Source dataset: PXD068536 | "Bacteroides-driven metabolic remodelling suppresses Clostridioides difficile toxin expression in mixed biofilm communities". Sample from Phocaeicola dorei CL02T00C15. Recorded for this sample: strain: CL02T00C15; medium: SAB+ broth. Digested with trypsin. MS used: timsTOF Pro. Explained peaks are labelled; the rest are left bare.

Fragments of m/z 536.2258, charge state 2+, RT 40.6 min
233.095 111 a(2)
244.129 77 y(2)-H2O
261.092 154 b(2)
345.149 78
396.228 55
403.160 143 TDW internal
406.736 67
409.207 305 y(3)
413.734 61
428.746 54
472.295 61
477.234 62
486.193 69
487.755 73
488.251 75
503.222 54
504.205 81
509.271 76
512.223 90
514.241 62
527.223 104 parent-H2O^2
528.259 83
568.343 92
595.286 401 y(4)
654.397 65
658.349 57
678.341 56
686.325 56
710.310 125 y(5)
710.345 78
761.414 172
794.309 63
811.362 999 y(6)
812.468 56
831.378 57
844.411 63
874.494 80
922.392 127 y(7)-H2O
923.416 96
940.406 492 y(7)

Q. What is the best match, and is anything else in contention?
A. METDWFDK (confident)

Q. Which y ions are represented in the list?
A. y3, y4, y5, y6 and y7.

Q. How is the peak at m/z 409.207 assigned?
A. What appears at m/z 409.207 is y(3), namely the last 3 residues (FDK), charge 1+.